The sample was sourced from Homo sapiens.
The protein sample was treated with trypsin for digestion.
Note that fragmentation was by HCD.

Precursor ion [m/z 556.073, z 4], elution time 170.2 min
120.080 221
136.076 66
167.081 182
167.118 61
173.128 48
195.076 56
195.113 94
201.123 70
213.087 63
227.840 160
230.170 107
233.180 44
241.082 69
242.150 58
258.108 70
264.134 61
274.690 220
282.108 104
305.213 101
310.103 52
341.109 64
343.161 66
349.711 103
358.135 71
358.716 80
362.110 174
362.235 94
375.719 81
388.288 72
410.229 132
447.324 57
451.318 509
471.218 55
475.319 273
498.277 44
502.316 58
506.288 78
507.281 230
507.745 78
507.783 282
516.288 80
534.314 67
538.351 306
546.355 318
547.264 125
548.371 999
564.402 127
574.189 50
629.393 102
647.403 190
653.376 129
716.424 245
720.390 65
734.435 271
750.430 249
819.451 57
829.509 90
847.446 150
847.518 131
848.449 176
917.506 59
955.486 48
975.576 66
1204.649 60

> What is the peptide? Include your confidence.
[+304.2071]-GLATSLQNDLQEVPK[+304.2071] [firm]

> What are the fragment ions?
451.318 y1 +K[+304.2071], 548.371 y2 +P, 274.690 y2++, 362.235 b1 +[+304.2071]-G, 475.319 b2 +L, 546.355 b3 +A, 647.403 b4 +T, 734.435 b5 +S, 847.518 b6 +L, 975.576 b7 +Q, 1204.649 b9 +ND, 629.393 b4-H2O, 716.424 b5-H2O, 829.509 b6-H2O, 447.324 a2, 173.128 SL-CO internal, 201.123 SL internal, 242.150 LQ internal, 258.108 QE internal, 343.161 NDL internal, 358.135 QND internal, 471.218 LQND internal, 305.213 cleaved tag

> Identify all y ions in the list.
y1 and y2.